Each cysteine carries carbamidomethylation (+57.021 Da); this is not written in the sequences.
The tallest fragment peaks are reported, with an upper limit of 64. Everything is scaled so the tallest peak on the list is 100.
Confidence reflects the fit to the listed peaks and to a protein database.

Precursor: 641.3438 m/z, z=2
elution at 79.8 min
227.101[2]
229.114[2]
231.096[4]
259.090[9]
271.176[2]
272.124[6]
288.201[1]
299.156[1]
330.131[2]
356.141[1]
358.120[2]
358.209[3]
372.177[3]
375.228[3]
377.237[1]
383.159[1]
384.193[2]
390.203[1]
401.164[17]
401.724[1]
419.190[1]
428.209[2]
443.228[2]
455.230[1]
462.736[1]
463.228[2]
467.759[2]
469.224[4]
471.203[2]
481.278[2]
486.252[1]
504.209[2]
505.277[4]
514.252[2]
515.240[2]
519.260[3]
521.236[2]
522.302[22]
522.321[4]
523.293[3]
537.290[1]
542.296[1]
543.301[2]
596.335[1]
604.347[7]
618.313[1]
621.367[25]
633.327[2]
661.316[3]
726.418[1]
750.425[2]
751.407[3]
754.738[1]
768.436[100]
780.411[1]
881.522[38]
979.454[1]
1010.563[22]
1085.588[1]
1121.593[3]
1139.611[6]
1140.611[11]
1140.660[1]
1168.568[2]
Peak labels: 288.201 is y2, 375.228 is y3, 522.302 is y4, 621.367 is y5, 768.436 is y6, 881.522 is y7, 1010.563 is y8, 1139.611 is y9, 272.124 is b3, 401.164 is b4, 514.252 is b5, 661.316 is b6, 271.176 is y2-NH3, 358.209 is y3-NH3, 505.277 is y4-NH3, 604.347 is y5-NH3, 750.425 is y6-H2O, 751.407 is y6-NH3, 1121.593 is y9-H2O, 383.159 is b4-H2O, 486.252 is a5, 231.096 is EE-CO internal, 259.090 is EE internal, 330.131 is AEE internal, 372.177 is EEI internal, 390.203 is EIF internal
Candidates, best first:
1. AAEEIFVFSLR 99%
Calculated mass: 1280.6765 Da
Cleavages seen: 8 of 10

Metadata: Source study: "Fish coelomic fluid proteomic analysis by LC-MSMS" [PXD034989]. Protease for the digest: trypsin. The instrument used was timsTOF Pro.